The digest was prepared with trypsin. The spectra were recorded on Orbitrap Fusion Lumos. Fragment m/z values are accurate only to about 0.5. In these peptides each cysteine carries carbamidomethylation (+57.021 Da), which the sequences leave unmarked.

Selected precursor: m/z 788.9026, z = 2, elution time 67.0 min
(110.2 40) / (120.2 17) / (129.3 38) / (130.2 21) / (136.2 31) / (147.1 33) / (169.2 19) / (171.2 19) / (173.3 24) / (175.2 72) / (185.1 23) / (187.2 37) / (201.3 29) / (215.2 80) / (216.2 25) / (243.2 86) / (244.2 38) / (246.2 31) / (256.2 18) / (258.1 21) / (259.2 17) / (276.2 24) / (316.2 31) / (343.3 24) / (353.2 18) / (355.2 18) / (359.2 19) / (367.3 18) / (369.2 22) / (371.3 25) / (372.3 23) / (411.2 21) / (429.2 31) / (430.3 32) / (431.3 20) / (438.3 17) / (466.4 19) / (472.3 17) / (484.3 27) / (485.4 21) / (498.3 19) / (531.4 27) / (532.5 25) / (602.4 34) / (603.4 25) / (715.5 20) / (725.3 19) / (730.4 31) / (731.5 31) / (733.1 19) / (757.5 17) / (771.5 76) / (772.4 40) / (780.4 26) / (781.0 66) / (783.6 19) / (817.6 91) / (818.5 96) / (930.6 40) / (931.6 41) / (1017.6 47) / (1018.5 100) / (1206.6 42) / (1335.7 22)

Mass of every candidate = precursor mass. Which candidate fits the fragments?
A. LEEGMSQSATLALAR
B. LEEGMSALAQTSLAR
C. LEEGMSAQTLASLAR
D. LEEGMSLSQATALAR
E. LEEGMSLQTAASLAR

Answer: D (LEEGMSLSQATALAR). Per candidate, the matched b and y ions number 11 for A, 10 for B, 11 for C, 14 for D and 10 for E.

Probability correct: 0.99
Assigned peaks:
- 175.2: y1
- 215.2: a2
- 243.2: b2
- 246.2: y2
- 355.2: b3-17
- 359.2: y3
- 411.2: b4-18
- 429.2: b4
- 430.3: y4
- 531.4: y5
- 602.4: y6
- 730.4: y7
- 817.6: y8
- 930.6: y9
- 1017.6: y10